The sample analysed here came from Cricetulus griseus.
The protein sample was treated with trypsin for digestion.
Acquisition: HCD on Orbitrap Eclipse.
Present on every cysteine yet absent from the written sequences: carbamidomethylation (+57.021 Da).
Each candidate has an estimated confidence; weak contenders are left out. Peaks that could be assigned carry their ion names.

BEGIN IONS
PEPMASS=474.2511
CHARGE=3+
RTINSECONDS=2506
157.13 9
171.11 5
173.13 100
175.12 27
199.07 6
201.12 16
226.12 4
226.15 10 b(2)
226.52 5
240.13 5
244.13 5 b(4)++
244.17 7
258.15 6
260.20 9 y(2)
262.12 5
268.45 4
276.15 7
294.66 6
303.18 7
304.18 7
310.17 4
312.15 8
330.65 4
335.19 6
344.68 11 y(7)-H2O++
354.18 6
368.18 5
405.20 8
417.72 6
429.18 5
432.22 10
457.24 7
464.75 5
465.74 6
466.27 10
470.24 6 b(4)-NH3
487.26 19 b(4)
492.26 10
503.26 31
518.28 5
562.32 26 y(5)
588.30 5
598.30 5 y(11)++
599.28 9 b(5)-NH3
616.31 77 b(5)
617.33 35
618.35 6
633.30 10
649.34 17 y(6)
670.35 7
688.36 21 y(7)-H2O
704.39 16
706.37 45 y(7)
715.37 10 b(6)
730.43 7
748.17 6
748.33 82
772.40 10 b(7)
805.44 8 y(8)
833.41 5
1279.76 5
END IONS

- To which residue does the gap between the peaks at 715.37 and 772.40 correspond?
  The residue mass of glycine (G) is 57.02, which matches the gap of 57.03.

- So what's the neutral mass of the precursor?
  The m/z less the proton mass (1.00728), all multiplied by 3, is 1419.731 Da.

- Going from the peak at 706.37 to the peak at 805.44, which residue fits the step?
  The gap is 99.07, which matches valine (V), residue mass 99.07.

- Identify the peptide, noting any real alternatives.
  - KPNFEVGSSSQLK	almost certain
Probable co-eluting peptide: SIDDLEEK [z=2] - b(2) (201.12), y(2) (276.15), y(3) (405.20), y(4) (518.28), y(5) (633.30), y(6) (748.33)